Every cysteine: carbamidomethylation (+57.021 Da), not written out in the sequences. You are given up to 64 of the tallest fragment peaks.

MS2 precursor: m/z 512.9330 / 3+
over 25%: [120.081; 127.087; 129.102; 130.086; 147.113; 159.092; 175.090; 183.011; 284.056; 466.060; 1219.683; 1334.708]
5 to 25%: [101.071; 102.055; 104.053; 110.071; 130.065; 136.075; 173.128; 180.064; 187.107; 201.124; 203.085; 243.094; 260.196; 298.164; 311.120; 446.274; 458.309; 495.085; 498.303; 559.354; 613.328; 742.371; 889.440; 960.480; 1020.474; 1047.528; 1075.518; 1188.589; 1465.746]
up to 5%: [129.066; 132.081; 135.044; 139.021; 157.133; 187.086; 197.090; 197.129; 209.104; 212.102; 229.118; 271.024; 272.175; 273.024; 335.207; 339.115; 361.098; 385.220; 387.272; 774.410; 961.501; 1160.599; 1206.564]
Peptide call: AMDLRIDEFWLK
Conf.: high, 98%
Chemical formula: C71H109N17O19S; Calculated monoisotopic mass: 1535.7806 Da; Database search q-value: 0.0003; Protein match: Voltage-dependent calcium channel subunit alpha-2/delta-1a isoform X1 (cacna2d1a, A0A8M3ARM5); Protein positions: 784-795; Stretches of unproven order: L4-F9
Fragment ions:
mz,ion
1334.71,y10
175.09,a2
159.09,Imm-W
1219.68,y9
120.08,Imm-F
147.11,y1
129.10,y1-H2O
130.09,y1-NH3
1465.75,y11
260.20,y2
203.09,b2
104.05,Imm-M
102.06,Imm-E
498.30,int. DLRI
446.27,y3
385.22,int. DLR

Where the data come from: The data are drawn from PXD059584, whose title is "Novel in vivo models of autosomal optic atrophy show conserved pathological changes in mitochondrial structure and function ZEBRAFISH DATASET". Taxonomy: Danio rerio. Sample details: material: larval heads. The protease here was trypsin. Recorded on Q Exactive. Multiply charged fragments may be listed at their singly charged m/z, since the data were charge-deconvoluted.